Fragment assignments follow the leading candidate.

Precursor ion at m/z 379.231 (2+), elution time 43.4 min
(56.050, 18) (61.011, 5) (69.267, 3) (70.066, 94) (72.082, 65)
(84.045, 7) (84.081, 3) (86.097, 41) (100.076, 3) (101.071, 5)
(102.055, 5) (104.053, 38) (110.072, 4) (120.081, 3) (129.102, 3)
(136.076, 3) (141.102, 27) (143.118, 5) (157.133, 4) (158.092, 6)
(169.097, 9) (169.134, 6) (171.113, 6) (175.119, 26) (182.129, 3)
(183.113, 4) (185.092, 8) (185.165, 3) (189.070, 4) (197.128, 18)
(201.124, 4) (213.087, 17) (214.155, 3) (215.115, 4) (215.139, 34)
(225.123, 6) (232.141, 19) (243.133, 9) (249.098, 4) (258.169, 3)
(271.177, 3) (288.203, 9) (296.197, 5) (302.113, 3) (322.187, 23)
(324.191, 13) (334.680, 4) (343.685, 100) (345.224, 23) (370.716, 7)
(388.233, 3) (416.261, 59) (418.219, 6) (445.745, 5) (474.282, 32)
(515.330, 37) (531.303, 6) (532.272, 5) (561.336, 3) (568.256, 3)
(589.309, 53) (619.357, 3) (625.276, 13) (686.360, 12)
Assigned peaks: y1 (175.119) | y2 (232.141) | y3 (345.224) | y4 (416.261) | y5 (515.330) | y5^2 (258.169) | b2 (243.133) | y1-NH3 (158.092) | y2-NH3 (215.115) | b2-H2O (225.123) | b3-H2O (324.191) | a1 (102.055) | a2 (215.139) | prec-NH3^2 (370.716) | immonium V (72.082) | immonium E-H2O (84.045) | immonium L/I (86.097)
First choice: ELVALGR [secure]
PTMs: none
Calculated mass: 756.4494 Da
Share of listed intensity explained: 38%
Bonds covered: 5 of 6
From protein: Isoleucine--tRNA ligase (ileS, A0A3G8M7B3)
Residues: 1038-1044
Order not fixed by the main ion series: E1-L2

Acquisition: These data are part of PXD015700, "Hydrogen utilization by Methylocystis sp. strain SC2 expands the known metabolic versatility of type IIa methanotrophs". Source species: Methylocystis hydrogenophila. The sample: strain: SC2; material: cells. Digestion of the proteins employed trypsin. The experiment used Q Exactive as its mass spectrometer.